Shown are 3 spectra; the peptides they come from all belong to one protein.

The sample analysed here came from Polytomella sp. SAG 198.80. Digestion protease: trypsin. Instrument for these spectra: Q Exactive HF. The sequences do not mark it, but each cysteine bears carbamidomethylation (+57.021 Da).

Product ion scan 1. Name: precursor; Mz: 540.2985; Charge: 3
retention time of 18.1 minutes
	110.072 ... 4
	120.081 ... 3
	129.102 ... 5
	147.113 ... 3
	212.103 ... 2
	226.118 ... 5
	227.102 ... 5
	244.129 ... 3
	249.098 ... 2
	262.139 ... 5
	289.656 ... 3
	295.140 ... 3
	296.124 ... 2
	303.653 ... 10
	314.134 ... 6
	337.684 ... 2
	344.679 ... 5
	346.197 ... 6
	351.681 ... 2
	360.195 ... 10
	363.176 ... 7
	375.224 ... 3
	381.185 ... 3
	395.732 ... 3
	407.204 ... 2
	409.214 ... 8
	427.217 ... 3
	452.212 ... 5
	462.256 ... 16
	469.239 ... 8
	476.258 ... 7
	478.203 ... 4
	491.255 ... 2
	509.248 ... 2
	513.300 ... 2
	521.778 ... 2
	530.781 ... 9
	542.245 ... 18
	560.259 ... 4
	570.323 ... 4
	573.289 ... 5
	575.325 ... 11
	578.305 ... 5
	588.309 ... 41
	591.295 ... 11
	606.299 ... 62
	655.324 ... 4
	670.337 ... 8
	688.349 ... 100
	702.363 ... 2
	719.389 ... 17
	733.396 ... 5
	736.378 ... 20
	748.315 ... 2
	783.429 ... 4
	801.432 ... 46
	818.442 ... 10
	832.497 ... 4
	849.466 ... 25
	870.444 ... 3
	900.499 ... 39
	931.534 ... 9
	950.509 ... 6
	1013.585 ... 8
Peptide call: KDPQHIVLPESLDK
How sure: secure
Peak annotations:
* 688.35 = y6
* 606.30 = b5
* 801.43 = y7
* 900.50 = y8
* 542.25 = PESLD internal
* 719.39 = b6
* 462.26 = y4
* 575.33 = PQHIV internal
* 591.30 = y5
* 303.65 = b5^2
* 360.20 = b6^2
* 818.44 = b7
* 931.53 = b8
* 469.24 = b4
* 670.34 = y6-H2O
* 1013.59 = y9
* 476.26 = PQHI internal
* 363.18 = PQH internal
* 314.13 = PES internal
* 129.10 = y1-H2O
* 226.12 = b2-H2O
* 344.68 = y6^2
* 578.31 = a5
* 452.21 = b4-NH3
* 262.14 = y2
* 227.10 = b2-NH3
* 573.29 = y5-H2O
* 110.07 = imm. H
* 783.43 = y7-H2O
* 478.20 = DPQH internal
* 427.22 = LPES internal
* 244.13 = b2
* 147.11 = y1
* 375.22 = y3
* 295.14 = b5-NH3^2
* 296.12 = PES-H2O internal
* 702.36 = b6-NH3
* 351.68 = b6-NH3^2

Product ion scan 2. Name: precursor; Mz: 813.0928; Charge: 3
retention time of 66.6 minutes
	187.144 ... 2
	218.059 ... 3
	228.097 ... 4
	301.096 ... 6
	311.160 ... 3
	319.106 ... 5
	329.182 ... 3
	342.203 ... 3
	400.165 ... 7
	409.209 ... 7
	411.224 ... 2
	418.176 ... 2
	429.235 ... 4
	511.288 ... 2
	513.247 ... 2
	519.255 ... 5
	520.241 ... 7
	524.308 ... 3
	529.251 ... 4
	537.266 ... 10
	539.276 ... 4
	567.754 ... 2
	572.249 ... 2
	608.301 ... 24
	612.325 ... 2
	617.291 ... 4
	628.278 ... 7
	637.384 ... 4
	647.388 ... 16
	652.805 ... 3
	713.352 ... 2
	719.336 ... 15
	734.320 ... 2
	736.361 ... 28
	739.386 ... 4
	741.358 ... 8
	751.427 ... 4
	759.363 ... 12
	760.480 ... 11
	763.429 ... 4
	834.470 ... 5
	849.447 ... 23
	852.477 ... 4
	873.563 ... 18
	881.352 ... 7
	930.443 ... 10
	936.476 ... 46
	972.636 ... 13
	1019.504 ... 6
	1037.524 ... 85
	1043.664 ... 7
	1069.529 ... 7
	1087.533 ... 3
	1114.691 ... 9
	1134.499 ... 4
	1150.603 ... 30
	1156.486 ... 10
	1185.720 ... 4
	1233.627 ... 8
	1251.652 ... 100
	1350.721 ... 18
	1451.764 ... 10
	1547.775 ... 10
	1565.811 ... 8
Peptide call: GCTVLDIINTVTITSIQAQFDK
How sure: secure
Peak annotations:
* 1251.65 = y11
* 1037.52 = y9
* 936.48 = y8
* 1150.60 = y10
* 736.36 = y6
* 608.30 = y5
* 849.45 = y7
* 1350.72 = y12
* 719.34 = y6-NH3
* 759.36 = b7
* 537.27 = y4
* 1451.76 = y13
* 1565.81 = y14
* 741.36 = b7-H2O
* 409.21 = y3
* 520.24 = y4-NH3
* 400.17 = b4-H2O
* 628.28 = b6-H2O
* 1069.53 = b10-H2O
* 301.10 = b3-H2O
* 1019.50 = y9-H2O
* 519.26 = y4-H2O
* 319.11 = b3
* 429.24 = TVLD internal
* 218.06 = b2
* 342.20 = LDI internal
* 1087.53 = b10
* 329.18 = INT internal
* 513.25 = b5-H2O
* 418.18 = b4

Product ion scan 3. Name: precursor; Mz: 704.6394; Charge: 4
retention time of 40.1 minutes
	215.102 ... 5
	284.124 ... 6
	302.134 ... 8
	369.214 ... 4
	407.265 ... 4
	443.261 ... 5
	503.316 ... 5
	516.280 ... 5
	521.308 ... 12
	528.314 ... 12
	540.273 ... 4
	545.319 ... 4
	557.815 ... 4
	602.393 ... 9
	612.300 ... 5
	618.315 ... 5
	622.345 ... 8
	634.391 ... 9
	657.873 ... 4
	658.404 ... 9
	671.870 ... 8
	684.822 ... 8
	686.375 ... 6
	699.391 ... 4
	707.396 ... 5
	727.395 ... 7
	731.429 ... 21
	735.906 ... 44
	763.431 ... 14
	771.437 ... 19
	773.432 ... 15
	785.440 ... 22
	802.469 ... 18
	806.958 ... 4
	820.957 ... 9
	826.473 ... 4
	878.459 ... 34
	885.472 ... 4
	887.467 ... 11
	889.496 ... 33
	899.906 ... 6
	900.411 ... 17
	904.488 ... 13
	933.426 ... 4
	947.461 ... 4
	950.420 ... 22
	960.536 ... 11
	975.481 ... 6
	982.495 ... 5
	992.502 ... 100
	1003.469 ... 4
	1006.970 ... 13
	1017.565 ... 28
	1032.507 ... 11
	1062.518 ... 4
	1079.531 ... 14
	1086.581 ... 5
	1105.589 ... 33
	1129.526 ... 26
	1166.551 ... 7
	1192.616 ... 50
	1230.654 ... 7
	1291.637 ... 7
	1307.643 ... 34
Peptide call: RQLFLDNKVEVAGVAASGASAEVTAALK
How sure: secure
Peak annotations:
* 735.91 = b13^2
* 889.50 = y9
* 1017.57 = y11
* 785.44 = b14^2
* 731.43 = y7
* 802.47 = y8
* 773.43 = b6
* 960.54 = y10
* 887.47 = b7
* 820.96 = b15^2
* 658.40 = b5
* 602.39 = y6
* 622.35 = b10^2
* 671.87 = b11^2
* 727.40 = b13-NH3^2
* 1086.58 = y12-H2O
* 503.32 = y5
* 707.40 = b12^2
* 545.32 = b4
* 557.82 = b9^2

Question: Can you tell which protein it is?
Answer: Phosphate acetyltransferase (PPAR00522_LOCUS16379, A0A7S0VCB8, Polytomella parva).

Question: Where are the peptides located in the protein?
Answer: RQLFLDNKVEVAGVAASGASAEVTAALK (172-199), KDPQHIVLPESLDK (265-278), GCTVLDIINTVTITSIQAQFDK (558-579).

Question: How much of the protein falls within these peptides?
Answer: The coverage comes to 64 of 583 residues, or 11%.